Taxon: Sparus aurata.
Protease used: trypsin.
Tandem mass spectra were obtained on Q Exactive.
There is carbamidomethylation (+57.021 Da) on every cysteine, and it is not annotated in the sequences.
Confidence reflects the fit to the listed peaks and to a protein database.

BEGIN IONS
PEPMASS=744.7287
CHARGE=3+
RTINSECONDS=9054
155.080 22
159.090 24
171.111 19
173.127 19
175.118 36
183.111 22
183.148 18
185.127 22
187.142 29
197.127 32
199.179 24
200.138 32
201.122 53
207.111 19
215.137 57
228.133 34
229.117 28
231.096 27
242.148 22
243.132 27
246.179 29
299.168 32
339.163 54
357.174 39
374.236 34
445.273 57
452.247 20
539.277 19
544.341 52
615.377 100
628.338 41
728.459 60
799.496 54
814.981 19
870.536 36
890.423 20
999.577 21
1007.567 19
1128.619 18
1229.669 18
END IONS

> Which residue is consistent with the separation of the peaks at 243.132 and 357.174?
The gap equals 114.042 and corresponds to asparagine (N), which has a residue mass of 114.043.

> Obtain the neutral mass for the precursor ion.
2231.164 Da, i.e. (m/z − 1.00728) × 3.

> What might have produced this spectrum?
  ELNLSFGEITEEAALAVAGAVK 99%

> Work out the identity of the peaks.
y2 (246.179), y4 (374.236), y5 (445.273), y6 (544.341), y7 (615.377), y8 (728.459), y9 (799.496), y10 (870.536), y11 (999.577), y12 (1128.619), y13 (1229.669), b2 (243.132), b3 (357.174), b8 (890.423), b3-H2O (339.163), b4-H2O (452.247), b5-H2O (539.277), a2 (215.137), internal AV (171.111), internal LS-CO (173.127), internal LS-H2O (183.111), internal AL (185.127), internal LN-CO (200.138), internal LS (201.122), internal LN (228.133), internal TE (231.096), internal AVA (242.148), internal AVAG (299.168)